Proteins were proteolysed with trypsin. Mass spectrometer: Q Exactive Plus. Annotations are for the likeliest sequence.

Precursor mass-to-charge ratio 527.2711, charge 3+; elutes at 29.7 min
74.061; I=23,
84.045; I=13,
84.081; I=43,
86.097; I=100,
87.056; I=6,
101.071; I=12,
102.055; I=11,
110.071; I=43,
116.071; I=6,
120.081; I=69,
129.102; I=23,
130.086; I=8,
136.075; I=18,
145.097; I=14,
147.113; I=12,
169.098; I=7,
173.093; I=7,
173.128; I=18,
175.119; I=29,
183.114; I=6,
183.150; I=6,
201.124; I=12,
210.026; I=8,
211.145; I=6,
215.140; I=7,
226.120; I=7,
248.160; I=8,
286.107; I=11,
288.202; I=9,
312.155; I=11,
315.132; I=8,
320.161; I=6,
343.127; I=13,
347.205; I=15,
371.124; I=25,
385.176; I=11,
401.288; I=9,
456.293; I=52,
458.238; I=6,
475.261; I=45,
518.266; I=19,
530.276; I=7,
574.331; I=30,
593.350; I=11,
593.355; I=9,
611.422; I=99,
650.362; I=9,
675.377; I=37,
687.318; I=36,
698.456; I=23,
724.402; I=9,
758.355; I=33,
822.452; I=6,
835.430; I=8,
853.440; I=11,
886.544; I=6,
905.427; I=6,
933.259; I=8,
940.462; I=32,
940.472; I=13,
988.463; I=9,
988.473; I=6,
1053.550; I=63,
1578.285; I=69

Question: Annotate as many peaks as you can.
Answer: 175.119 y_1 +R; 347.205 y_3 +AT; 475.261 y_4 +Q; 574.331 y_5 +V; 675.377 y_6 +T; 822.452 y_7 +F; 687.318 b_6; 758.355 b_7 +A; 905.427 b_8 +F; 458.238 y_4-17; 988.463 b_9-18; 87.056 a_1; 320.161 internal AFT; 74.061 imm(T); 84.045 imm(Q-17); 101.071 imm(Q); 120.081 imm(F)

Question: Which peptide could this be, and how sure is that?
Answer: NRFGPDAFTVQATR [0.99]

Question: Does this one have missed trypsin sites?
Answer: 1 found, after R2.

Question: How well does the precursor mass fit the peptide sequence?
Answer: Error in ppm: +0.7 (calculated m/z 527.2707).